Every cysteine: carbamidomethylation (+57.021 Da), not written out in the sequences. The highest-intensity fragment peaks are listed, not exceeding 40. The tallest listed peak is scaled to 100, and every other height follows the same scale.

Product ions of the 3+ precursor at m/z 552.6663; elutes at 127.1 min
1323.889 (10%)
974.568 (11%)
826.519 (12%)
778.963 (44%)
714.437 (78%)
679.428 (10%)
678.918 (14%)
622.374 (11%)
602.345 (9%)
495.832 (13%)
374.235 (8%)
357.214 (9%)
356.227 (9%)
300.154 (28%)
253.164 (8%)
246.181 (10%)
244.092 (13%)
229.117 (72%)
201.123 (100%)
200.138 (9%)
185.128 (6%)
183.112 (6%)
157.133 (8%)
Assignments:
157.133  int AI-CO
185.128  int AI
201.123  a2
229.117  b2
244.092  int DQ
246.181  y2
300.154  b3
356.227  y3-H2O
357.214  y3-NH3
374.235  y3
602.345  y5
622.374  y10^2
678.918  y11^2
714.437  y12^2
778.963  y13^2
974.568  y8
Proposed peptides:
1. VEAIIRPFKLDQVK (confidence 0.99)
Mods: none | Calculated monoisotopic mass: 1654.9770 Da | Error: +0.0 ppm | Explained intensity: 86% | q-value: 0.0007 | Observed mass: 1654.977 Da

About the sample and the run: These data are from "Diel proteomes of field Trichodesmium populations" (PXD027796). Field populations of the nitrogen-fixing cyanobacterium Trichodesmium were sampled over a diel cycle in the subtropical Atlantic to follow day-night oscillations of the proteome. Colonies were collected in biological triplicate at several time points, and the study asks how photosynthesis and nitrogen fixation can occur together during the day. The sample: organism: Trichodesmium; material: colonies of mixed morphology; setting: open ocean surface, subtropical Atlantic; extract: SDS protein extract, tryptic digest. Proteins were cut into peptides with trypsin. What were the spectra measured on? Q Exactive HF.